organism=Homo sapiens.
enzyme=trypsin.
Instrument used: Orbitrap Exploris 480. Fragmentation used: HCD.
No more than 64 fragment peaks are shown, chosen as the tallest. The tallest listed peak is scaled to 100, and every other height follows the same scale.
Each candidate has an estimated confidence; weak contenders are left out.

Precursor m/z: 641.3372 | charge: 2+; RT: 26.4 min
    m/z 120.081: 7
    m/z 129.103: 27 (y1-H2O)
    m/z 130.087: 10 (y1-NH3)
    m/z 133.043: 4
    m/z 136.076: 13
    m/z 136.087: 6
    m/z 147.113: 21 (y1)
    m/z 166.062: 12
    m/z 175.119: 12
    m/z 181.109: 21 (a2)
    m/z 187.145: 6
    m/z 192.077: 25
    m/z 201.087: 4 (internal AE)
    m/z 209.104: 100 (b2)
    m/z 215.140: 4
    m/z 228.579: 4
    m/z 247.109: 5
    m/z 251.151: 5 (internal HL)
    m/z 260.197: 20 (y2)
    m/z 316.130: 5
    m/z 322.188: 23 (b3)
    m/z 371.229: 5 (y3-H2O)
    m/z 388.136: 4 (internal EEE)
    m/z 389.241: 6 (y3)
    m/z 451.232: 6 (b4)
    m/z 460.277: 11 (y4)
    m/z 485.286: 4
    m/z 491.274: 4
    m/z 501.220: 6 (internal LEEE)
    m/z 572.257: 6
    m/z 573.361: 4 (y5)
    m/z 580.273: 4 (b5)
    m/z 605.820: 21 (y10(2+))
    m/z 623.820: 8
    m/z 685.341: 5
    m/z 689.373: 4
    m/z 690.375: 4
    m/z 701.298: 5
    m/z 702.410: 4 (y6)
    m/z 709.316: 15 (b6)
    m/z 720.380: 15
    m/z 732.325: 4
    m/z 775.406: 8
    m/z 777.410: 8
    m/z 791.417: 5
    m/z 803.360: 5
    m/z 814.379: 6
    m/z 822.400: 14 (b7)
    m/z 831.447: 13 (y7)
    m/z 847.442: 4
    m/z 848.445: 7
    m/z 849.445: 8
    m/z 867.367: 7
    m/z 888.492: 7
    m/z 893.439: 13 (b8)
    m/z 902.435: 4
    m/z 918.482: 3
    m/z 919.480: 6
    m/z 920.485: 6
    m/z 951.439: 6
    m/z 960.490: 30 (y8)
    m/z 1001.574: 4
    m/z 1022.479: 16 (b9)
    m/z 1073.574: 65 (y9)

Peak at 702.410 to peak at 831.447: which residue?
Observed difference: 129.037. Matching residue: glutamate (E). Residue mass: 129.043.

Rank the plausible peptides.
AHLEEEIAELK
Confidence in the match: 0.99

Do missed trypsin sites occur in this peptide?
Zero missed sites.

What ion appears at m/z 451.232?
The peak at m/z 451.232 belongs to b4, i.e. the first 4 residues (AHLE), charge 1+.

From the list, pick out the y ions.
y1, y2, y3, y4, y5, y6, y7, y8, y9 and y10.

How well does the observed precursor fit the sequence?
The computed m/z is 641.3379; the error is therefore -1.1 ppm.